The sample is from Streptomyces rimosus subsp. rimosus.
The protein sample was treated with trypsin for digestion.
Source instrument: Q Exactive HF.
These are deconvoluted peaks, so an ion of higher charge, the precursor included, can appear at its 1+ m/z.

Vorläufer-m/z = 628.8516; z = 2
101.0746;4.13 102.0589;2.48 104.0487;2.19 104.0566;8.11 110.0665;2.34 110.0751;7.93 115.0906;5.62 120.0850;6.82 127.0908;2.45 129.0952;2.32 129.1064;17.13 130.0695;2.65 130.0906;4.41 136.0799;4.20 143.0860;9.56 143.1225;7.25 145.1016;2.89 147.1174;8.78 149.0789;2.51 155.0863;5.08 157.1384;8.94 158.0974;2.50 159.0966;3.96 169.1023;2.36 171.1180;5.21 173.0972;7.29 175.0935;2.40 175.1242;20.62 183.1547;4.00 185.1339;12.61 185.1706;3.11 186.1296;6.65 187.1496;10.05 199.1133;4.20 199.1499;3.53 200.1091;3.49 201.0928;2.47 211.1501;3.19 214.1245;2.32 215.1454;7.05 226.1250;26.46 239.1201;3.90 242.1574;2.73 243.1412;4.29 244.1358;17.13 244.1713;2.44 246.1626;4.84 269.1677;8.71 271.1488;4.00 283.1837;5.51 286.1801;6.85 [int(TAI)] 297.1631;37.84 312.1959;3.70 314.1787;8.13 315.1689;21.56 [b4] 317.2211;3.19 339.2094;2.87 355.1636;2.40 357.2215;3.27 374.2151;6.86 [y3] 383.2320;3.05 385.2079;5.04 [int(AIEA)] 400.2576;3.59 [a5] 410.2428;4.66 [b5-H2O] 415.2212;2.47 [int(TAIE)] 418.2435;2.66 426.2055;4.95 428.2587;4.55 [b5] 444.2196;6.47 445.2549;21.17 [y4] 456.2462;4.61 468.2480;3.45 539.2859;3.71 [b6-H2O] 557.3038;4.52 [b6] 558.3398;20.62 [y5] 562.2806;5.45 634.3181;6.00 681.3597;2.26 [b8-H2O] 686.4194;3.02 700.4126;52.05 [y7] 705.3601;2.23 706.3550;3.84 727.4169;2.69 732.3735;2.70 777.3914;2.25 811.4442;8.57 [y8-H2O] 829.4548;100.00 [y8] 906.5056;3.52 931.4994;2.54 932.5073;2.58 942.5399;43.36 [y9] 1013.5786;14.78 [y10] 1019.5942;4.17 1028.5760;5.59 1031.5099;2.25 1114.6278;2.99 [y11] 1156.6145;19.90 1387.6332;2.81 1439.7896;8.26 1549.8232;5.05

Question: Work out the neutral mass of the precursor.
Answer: The expression (m/z − 1.00728) × 2 evaluates to 1255.689 Da.

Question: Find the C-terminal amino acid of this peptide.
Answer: The residue is arginine (R).

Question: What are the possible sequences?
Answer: AATAIEAALAQAR
Reliability: secure, 99%
Other candidates: none

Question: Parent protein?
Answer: Large ATP-binding protein (SRIMR7_42550, A0ABY3ZFE2), residues 427 to 439.

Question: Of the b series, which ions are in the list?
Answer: b4, b5 and b6.

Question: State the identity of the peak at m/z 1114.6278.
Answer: m/z 1114.6278 is y11: the last 11 residues (TAIEAALAQAR), charge 1+.

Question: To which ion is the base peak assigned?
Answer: Identity of m/z 829.4548: y8 - the last 8 residues (EAALAQAR), charge 1+.